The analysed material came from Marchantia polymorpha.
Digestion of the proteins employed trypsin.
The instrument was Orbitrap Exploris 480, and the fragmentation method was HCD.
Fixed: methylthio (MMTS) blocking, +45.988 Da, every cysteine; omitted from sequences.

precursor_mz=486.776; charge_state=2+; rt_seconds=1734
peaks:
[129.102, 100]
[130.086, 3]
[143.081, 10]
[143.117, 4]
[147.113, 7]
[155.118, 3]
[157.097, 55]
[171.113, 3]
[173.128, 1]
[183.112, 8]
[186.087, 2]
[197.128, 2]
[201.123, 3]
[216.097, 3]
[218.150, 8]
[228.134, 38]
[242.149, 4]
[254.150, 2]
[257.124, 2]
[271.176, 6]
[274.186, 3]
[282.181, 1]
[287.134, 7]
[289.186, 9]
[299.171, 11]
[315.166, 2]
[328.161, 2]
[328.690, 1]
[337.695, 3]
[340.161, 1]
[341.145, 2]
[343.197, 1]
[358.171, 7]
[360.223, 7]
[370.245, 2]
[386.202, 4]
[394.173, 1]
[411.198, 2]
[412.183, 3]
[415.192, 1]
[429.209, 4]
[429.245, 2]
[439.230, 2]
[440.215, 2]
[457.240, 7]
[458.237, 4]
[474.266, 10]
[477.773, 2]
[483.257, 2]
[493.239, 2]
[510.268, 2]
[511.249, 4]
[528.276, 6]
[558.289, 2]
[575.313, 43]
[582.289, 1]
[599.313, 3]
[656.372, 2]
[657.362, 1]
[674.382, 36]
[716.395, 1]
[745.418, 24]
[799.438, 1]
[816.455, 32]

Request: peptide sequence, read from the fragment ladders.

The precursor ion (m/z 486.776, charge 2+) has a neutral mass of 971.537 Da.

y ions read from the C-terminal end; the starting point is water plus a proton (19.018):
y1 147.113: +128.095 = K
y2 218.150: +71.037 = A
y3 289.186: +71.036 = A
y4 360.223: +71.037 = A
y5 474.266: +114.043 = N
y6 575.313: +101.047 = T
y7 674.382: +99.069 = V
y8 745.418: +71.036 = A
y9 816.455: +71.037 = A
Taking the last y ion from MH+ leaves 156.09 = possibly R, or G + V

b series, N-terminal residue first, counted from a proton (1.007):
b? 157.097: +156.090 = possibly R, or G + V
b? 228.134: +71.037 = A
b? 299.171: +71.037 = A

These singly charged ions give only part of the sequence: [gap 156.090]AAVTNAAAK.

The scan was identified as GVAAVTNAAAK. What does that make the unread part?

156.090 = GV (calculated 156.090)
Calculated mass 971.540 Da; observed 971.537 Da.

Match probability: 99%
Fragment matches: a2 129.102, y1-17 130.086, int AA 143.081, int VA-28 143.117, y1 147.113, b2 157.097, int VA 171.113, int NA 186.087, y2-17 201.123, int TN 216.097, y2 218.150, b3 228.134, int VAA 242.149, int NAA 257.124, y3-18 271.176, int TNA 287.134, y3 289.186, b4 299.171, int VTN 315.166, int NAAA 328.161, y7-18^2 328.690, y7^2 337.695, y4-17 343.197, int TNAA 358.171, y4 360.223, int AVTN 386.202, y5-17 457.240, y5 474.266, precursor-18^2 477.773, y6-17 558.289, y6 575.313, y7-18 656.372, y7 674.382, y8 745.418, y9 816.455